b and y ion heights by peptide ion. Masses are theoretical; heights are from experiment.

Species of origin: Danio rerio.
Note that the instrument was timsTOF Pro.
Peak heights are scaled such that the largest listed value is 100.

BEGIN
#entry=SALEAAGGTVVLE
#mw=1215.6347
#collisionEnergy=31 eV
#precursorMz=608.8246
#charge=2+
    261.14;63 [y2]
    272.16;66 [b3]
    360.21;29 [y3]
    401.20;100 [b4]
    459.28;12 [y4]
    472.24;55 [b5]
    543.28;38 [b6]
    600.30;63 [b7]
    657.32;53 [b8]
    745.41;32 [y8]
    758.37;56 [b9]
    816.45;33 [y9]
    857.44;27 [b10]
    956.50;81 [b11]
END

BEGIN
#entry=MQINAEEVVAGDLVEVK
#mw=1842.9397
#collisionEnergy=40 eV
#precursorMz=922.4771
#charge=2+
    260.11;37 [b2]
    373.19;50 [b3]
    375.22;42 [y3]
    474.29;20 [y4]
    487.23;36 [b4]
    558.27;100 [b5]
    587.38;30 [y5]
    687.31;56 [b6]
    702.40;31 [y6]
    759.42;67 [y7]
    816.36;38 [b7]
    830.46;65 [y8]
    915.42;15 [b8]
    929.53;52 [y9]
    1014.49;14 [b9]
    1028.60;14 [y10]
    1085.53;7 [b10]
    1157.64;14 [y11]
    1286.68;7 [y12]
    1357.72;14 [y13]
    1471.76;7 [y14]
    1598.77;30 [b15]
END

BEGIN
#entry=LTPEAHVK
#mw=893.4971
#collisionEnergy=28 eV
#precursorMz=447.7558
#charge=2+
    246.18;29 [y2]
    383.24;59 [y3]
    441.23;7 [b4]
    454.28;31 [y4]
    583.32;40 [y5]
    680.37;100 [y6]
    781.42;7 [y7]
END

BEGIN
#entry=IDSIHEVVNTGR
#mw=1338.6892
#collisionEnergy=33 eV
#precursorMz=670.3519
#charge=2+
    229.12;25 [b2]
    316.15;54 [b3]
    429.23;53 [b4]
    447.23;42 [y4]
    546.30;98 [y5]
    566.29;87 [b5]
    645.37;65 [y6]
    695.34;38 [b6]
    774.41;100 [y7]
    794.40;58 [b7]
    893.47;29 [b8]
    911.47;80 [y8]
    1024.55;11 [y9]
    1111.59;15 [y10]
END

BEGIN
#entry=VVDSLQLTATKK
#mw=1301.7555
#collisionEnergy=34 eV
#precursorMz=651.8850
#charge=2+
    275.21;86 [y2]
    314.17;100 [b3]
    376.26;75 [y3]
    401.20;58 [b4]
    447.29;83 [y4]
    514.29;35 [b5]
    548.34;94 [y5]
    642.35;69 [b6]
    661.42;43 [y6]
    755.43;22 [b7]
    789.48;71 [y7]
    902.57;54 [y8]
    989.60;58 [y9]
    1104.63;54 [y10]
    1203.69;80 [y11]
END

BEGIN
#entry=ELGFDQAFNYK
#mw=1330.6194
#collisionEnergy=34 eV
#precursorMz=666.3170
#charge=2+
    243.13;5 [b2]
    300.16;51 [b3]
    310.18;33 [y2]
    424.22;36 [y3]
    447.22;15 [b4]
    562.25;27 [b5]
    571.29;100 [y4]
    642.32;40 [y5]
    690.31;23 [b6]
    761.35;30 [b7]
    770.38;30 [y6]
    885.41;38 [y7]
    1032.48;12 [y8]
    1089.50;36 [y9]
END